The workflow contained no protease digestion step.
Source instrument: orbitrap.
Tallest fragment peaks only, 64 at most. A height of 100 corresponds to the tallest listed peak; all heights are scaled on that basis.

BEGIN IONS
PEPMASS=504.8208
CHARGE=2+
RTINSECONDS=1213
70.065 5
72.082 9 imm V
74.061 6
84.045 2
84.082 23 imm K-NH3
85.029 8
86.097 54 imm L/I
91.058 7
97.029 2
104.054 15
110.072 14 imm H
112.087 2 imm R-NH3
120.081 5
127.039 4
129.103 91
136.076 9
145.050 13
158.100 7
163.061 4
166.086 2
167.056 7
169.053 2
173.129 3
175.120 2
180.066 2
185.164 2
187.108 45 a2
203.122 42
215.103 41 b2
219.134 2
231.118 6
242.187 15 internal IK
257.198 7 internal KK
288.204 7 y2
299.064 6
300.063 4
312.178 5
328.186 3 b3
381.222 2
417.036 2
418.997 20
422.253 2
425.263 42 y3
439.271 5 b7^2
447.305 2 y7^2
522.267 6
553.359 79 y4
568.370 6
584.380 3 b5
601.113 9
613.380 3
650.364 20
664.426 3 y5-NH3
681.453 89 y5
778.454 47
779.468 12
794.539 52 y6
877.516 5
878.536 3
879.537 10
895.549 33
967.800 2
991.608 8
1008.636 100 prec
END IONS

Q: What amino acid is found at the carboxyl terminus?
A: Leucine or isoleucine, L/I.

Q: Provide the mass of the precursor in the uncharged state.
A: The m/z less the proton mass (1.00728), all multiplied by 2, is 1007.627 Da.

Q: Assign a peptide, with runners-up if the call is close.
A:
1. DVIKKHRI [0.99]

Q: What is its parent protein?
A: DNA-directed RNA polymerase III subunit RPC1 (POLR3A, O14802), residues 291 to 298.

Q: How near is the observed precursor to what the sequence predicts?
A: theoretical_mz=504.8193; error=+3.0 ppm.

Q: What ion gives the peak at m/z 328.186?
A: Peak m/z 328.186 -> b3: the first 3 residues (DVI), charge 1+.